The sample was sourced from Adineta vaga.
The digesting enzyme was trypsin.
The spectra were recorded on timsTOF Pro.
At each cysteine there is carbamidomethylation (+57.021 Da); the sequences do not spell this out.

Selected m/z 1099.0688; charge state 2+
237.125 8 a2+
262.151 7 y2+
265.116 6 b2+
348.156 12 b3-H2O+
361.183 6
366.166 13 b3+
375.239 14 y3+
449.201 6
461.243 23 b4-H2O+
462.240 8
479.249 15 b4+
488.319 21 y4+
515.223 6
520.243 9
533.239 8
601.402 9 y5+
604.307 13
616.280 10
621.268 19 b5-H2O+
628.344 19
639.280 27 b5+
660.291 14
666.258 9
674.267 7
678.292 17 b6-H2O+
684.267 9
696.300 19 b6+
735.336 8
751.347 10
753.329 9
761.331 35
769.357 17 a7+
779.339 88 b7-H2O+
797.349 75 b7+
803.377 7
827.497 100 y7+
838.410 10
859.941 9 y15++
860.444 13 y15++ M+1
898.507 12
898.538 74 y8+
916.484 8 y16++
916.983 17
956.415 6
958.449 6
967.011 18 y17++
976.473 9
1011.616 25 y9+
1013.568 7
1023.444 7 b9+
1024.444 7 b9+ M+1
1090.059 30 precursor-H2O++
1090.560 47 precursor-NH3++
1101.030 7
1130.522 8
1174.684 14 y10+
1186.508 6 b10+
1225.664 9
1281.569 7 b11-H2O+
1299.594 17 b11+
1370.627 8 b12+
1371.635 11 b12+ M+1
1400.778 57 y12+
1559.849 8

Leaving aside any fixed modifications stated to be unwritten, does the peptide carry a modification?
No, there is none to report.

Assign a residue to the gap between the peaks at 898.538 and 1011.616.
They sit 113.078 apart, and that matches leucine or isoleucine (L/I) (residue mass 113.084).

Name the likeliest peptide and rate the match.
TYTLCGTPEYIAPEIILSR, 99%

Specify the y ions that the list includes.
y2, y3, y4, y5, y7, y8, y9, y10, y12, y15, y16 and y17.

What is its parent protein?
cAMP-dependent protein kinase (EDS130_LOCUS19666, A0A814NP79, Adineta ricciae), residues 204 to 222; number of other genes with the same peptide: 8.

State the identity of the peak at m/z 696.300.
The ion b6+ gives the peak at m/z 696.300; it corresponds to the first 6 residues (TYTLCG), charge 1+.

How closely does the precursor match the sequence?
The m/z calculates to 1099.0641, so the error is +4.3 ppm.